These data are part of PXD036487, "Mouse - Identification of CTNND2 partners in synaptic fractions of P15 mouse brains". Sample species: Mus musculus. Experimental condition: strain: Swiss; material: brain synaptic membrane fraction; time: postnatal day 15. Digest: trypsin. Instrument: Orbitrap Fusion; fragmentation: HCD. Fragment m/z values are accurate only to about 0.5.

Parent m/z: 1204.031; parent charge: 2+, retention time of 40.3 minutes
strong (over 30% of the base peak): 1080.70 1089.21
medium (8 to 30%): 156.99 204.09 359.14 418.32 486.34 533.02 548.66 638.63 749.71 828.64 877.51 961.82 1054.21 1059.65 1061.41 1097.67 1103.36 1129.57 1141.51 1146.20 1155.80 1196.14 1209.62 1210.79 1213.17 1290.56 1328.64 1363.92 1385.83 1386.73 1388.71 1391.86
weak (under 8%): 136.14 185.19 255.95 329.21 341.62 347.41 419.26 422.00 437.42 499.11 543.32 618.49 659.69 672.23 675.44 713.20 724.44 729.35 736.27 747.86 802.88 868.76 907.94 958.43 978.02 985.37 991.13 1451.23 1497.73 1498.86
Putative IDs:
#1 TEPSAWTQDTGDTNANGKDWGR	90%
Mods: none | Bond coverage: 6 of 21 | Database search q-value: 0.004
Peak identities: y3 at 418.32, y12 at 1290.56, y13 at 1391.86, y16(2+) at 868.76, y17(2+) at 961.82, y20(2+) at 1089.21, b5 at 486.34, b6 at 672.23